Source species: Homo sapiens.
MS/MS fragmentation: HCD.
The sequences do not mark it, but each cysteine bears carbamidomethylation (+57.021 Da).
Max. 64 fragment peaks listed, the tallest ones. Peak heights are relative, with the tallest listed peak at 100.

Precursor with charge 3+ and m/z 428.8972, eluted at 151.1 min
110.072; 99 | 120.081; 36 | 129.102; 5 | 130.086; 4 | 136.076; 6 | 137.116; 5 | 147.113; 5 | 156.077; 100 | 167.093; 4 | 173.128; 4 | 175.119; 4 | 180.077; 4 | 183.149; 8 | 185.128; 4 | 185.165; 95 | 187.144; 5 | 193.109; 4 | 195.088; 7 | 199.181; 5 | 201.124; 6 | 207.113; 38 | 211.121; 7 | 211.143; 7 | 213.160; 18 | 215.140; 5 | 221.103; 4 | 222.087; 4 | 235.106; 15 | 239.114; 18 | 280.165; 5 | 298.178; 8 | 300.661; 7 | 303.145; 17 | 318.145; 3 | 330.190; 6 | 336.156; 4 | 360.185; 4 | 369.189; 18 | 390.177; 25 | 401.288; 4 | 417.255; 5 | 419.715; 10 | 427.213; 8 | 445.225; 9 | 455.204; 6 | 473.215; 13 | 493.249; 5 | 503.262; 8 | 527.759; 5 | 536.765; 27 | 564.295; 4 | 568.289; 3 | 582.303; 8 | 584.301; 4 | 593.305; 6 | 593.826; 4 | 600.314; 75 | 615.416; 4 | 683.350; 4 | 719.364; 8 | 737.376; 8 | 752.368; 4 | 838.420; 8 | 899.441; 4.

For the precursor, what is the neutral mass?
That works out to 1283.670 Da: (m/z − 1.00728) × 3.

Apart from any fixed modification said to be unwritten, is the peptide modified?
No reportable modification.

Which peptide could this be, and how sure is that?
VLSFTHPISFH, firm

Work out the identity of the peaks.
110.072 = H immonium, 120.081 = F immonium, 156.077 = y(1), 173.128 = int LS-CO, 183.149 = int PI-CO, 185.165 = a(2), 201.124 = int LS, 207.113 = int SF-CO, 211.121 = int TH-CO, 211.143 = int PI, 213.160 = b(2), 221.103 = int TH-H2O, 235.106 = int SF, 239.114 = int TH, 280.165 = int PIS-H2O, 298.178 = int PIS, 300.661 = y(5)^2, 303.145 = y(2), 318.145 = int SFT-H2O, 336.156 = int SFT, 360.185 = y(6)-H2O^2, 369.189 = y(6)^2, 390.177 = y(3), 419.715 = y(7)^2, 473.215 = int SFTH, 493.249 = y(8)^2, 503.262 = y(4), 527.759 = y(9)-H2O^2, 536.765 = y(9)^2, 582.303 = y(5)-H2O, 584.301 = y(10)-H2O^2, 593.305 = y(10)^2, 600.314 = y(5), 719.364 = y(6)-H2O, 737.376 = y(6), 838.420 = y(7)